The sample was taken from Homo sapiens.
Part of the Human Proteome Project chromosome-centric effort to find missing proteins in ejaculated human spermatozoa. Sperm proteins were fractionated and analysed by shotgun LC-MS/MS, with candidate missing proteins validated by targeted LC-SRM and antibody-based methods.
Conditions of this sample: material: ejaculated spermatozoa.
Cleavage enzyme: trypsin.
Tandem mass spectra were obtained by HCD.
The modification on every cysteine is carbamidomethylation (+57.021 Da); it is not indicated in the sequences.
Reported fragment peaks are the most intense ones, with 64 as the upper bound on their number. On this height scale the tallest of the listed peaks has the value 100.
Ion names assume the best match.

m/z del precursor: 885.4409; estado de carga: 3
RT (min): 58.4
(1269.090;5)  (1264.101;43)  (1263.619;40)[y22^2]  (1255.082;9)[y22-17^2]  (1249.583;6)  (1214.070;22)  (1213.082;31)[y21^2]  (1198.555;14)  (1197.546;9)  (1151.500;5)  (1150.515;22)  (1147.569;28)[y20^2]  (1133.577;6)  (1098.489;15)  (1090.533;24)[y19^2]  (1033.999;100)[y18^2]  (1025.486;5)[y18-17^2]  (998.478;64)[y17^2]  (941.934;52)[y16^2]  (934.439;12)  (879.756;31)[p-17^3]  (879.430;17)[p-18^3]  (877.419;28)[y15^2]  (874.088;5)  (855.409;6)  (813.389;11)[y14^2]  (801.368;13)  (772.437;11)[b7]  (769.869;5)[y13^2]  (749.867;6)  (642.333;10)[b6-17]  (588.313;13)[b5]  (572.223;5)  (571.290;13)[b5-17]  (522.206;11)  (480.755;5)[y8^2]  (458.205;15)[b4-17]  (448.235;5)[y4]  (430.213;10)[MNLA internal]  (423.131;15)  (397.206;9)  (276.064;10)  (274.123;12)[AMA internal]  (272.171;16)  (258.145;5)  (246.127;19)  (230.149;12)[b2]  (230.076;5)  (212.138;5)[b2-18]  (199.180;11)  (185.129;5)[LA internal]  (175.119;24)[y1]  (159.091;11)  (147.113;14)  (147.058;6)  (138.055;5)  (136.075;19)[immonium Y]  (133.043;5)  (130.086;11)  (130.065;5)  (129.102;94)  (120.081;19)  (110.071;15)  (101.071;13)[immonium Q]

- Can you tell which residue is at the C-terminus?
  That is arginine (R).

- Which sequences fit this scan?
  KTMNLAIEQSSQAYEQRVEAMAR (prob. 99%)
Looks chimeric with: DCFVVSEGANTMDIGR, charge 2, m/z 885.89; its peaks: 276.064 b2; 423.131 b3; 934.439 y9; 1150.515 y11; 1249.583 y12